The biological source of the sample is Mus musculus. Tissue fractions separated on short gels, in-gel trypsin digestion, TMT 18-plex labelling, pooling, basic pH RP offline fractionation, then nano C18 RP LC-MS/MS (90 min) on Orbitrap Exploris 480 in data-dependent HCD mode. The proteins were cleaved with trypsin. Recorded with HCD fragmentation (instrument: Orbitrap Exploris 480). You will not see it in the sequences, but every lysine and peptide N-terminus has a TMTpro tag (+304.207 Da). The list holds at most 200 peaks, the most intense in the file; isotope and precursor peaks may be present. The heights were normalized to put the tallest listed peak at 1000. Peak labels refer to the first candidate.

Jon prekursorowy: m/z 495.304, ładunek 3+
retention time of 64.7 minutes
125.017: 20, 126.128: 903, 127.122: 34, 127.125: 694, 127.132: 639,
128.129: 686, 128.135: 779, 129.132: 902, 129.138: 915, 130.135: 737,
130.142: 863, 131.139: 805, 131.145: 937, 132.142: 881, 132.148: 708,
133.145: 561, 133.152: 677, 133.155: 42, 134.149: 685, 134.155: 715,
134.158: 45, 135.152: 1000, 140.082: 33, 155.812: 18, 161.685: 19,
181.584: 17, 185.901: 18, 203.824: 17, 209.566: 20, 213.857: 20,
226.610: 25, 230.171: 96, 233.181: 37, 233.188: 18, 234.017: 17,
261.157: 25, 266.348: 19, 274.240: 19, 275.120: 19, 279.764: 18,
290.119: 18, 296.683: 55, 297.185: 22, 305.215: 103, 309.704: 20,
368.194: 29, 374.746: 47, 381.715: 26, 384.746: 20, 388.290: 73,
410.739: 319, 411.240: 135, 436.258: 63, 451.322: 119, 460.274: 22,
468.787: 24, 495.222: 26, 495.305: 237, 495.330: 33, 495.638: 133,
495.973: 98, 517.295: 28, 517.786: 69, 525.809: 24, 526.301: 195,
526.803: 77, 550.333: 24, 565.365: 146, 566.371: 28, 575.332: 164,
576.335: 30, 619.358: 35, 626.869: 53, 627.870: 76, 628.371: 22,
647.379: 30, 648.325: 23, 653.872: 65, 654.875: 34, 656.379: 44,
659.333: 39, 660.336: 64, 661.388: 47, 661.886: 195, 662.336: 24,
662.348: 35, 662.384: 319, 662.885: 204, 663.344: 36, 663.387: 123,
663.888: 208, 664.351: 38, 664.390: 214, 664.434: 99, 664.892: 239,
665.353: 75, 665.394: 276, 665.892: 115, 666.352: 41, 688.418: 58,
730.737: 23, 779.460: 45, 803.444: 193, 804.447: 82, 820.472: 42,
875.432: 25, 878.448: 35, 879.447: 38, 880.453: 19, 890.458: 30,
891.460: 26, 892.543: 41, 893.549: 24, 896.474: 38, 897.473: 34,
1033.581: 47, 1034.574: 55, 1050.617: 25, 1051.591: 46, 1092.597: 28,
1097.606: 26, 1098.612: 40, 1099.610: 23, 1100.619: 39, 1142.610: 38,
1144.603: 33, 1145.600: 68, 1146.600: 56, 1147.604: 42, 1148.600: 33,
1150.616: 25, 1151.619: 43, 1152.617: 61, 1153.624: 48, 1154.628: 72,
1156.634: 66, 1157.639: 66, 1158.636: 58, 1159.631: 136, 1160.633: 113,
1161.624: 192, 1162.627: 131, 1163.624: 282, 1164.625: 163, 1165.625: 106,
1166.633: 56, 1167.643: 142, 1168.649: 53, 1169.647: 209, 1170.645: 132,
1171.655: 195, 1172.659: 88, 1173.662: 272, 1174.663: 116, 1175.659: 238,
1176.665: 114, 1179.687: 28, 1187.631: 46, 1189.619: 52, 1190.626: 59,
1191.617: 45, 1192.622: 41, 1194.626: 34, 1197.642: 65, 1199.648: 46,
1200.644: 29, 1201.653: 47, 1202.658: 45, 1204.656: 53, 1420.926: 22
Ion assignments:
reporter ion: 126.13
reporter ion: 127.12
reporter ion: 127.13
reporter ion: 127.13
reporter ion: 128.13
reporter ion: 128.14
reporter ion: 129.13
reporter ion: 129.14
reporter ion: 130.14
reporter ion: 130.14
reporter ion: 131.14
reporter ion: 131.15
reporter ion: 132.14
reporter ion: 132.15
reporter ion: 133.15
reporter ion: 133.15
reporter ion: 133.16
reporter ion: 134.15
reporter ion: 134.16
reporter ion: 134.16
reporter ion: 135.15
b(2)++: 296.68
b(2)++ isotope: 297.19
tag ion: 305.22
b(4)++: 410.74
b(4)++ isotope: 411.24
b(1): 436.26
y(1): 451.32
b(5)++: 460.27
prec+++: 495.31
prec+++ isotope: 495.64
prec+++ 2nd isotope: 495.97
b(6)++: 517.30
y(2): 565.37
y(2) isotope: 566.37
b(2)-NH3: 575.33
b(2)-NH3 isotope: 576.34
y(3): 664.43
b(3)-NH3: 688.42
y(4): 779.46
b(4)-NH3: 803.44
b(4)-NH3 isotope: 804.45
b(4): 820.47
y(5): 892.54
y(5) isotope: 893.55
b(6): 1033.58
Top candidate: MRLDVNK (99%)
Chemical formula: C52[13C]14H116N14[15N]4O17S
Calculated monoisotopic mass: 1482.8838 Da
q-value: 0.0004
Organism: Mus musculus
Measured neutral mass: 1482.890 Da